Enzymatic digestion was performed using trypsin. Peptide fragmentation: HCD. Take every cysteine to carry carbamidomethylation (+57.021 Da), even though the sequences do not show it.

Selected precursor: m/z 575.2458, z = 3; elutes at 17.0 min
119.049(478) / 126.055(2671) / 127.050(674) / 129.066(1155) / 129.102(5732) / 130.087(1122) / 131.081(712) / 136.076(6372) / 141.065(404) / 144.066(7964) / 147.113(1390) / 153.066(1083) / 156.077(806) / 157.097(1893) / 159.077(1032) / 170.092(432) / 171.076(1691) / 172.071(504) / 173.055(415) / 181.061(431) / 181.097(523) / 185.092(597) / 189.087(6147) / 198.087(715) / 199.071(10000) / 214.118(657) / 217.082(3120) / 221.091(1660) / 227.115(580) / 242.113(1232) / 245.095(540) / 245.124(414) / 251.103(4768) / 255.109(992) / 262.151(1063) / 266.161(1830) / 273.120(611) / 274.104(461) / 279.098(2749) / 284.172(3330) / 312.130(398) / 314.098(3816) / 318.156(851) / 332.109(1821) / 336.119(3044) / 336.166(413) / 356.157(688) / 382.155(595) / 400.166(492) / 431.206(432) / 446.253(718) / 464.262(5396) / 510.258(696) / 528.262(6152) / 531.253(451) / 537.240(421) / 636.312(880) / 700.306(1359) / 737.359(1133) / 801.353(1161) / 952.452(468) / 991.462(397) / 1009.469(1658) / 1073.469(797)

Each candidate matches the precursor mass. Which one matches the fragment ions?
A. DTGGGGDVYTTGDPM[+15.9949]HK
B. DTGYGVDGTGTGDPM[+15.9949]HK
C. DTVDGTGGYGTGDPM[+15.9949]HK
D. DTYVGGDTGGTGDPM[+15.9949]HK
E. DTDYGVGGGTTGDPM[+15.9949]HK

Choose E, DTDYGVGGGTTGDPM[+15.9949]HK. b and y ion matches: 8 for A, 8 for B, 7 for C, 7 for D and 10 for E.

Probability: 99%
Peaks accounted for:
129.102  y1-H2O
130.087  y1-NH3
131.081  internal GT-CO
136.076  immonium Y
141.065  internal GT-H2O
147.113  y1
157.097  internal GV
159.077  internal GT
172.071  internal GGG
173.055  internal GD
189.087  a2
199.071  b2-H2O
214.118  internal GVG
217.082  b2
221.091  internal YG
245.095  internal PM[+15.9949]
251.103  internal DY-CO
266.161  y2-H2O
273.120  internal GGGT
274.104  internal TGD
279.098  internal DY
284.172  y2
314.098  b3-H2O
332.109  b3
336.119  internal DYG
382.155  internal PM[+15.9949]H
431.206  y3
464.262  y4-CH4SO
528.262  y4
537.240  y11^2+
636.312  y6-CH4SO
700.306  y6
737.359  y7-CH4SO
801.353  y7
952.452  y10-CH4SO
1009.469  y11-CH4SO
1073.469  y11